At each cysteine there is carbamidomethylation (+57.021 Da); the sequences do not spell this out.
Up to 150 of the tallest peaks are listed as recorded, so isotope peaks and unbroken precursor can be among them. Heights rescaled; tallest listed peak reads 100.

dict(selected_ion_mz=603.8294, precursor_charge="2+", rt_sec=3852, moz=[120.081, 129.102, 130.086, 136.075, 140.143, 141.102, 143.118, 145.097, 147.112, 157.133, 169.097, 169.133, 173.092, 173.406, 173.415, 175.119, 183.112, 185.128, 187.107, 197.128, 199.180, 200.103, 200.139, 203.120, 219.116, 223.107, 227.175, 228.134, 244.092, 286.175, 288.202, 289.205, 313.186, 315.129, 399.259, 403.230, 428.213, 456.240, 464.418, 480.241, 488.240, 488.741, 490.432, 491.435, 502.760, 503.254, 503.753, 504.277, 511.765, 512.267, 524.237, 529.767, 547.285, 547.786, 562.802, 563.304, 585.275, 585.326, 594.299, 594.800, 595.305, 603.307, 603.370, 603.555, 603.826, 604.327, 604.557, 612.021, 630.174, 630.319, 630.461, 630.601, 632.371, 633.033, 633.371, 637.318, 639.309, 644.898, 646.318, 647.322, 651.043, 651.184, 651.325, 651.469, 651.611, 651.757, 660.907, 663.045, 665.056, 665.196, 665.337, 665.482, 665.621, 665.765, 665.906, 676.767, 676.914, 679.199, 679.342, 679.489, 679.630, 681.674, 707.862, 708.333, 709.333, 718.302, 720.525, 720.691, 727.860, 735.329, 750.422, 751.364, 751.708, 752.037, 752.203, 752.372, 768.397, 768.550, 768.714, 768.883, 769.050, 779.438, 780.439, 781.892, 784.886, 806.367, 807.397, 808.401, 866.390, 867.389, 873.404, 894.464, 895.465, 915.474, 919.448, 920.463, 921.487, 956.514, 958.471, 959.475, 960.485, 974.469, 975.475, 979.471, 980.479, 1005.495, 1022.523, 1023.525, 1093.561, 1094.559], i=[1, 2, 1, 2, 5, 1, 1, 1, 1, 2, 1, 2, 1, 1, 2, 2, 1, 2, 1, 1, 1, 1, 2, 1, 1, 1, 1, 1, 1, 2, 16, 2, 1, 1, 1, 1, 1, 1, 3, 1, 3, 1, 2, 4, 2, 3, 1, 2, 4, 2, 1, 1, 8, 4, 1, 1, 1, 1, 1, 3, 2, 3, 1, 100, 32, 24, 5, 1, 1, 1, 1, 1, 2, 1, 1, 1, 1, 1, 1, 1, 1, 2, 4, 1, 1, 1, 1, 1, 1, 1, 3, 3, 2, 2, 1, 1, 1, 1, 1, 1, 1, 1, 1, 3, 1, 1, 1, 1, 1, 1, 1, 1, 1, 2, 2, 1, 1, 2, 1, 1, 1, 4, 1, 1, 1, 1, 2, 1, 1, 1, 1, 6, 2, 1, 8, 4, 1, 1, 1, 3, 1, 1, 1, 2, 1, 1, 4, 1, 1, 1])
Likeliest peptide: IAQDFKTDLR - high, 99%
Modifications: none | Chemical formula: C53H87N15O17 | Precursor mass error: +3.2 ppm | Backbone bonds with an ion: 9 of 9
Peak labels:
ion	m/z
imm F	120.081
a2+	157.133
y1+	175.119
b2+	185.128
y2+	288.202
y2+ M+1	289.205
b3+	313.186
int(AQD)	315.129
y3+	403.230
b4+	428.213
y8-H2O++	502.760
y8-NH3++	503.254
y8-NH3++ M+1	503.753
y4+	504.277
y8++	511.765
y8++ M+1	512.267
y9++	547.285
y9++ M+1	547.786
parent++	603.826
parent++ M+1	604.327
y5+	632.371
y5+ M+1	633.371
y6+	779.438
y6+ M+1	780.439
y7+	894.464
y7+ M+1	895.465
b8+	919.448
y8-NH3+	1005.495
y8+	1022.523
y8+ M+1	1023.525
y9+	1093.561
y9+ M+1	1094.559

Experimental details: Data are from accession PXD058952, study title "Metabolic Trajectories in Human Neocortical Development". Sample: Homo sapiens. Digestion protease: trypsin. Fragmentation: HCD; instrument: Orbitrap Fusion.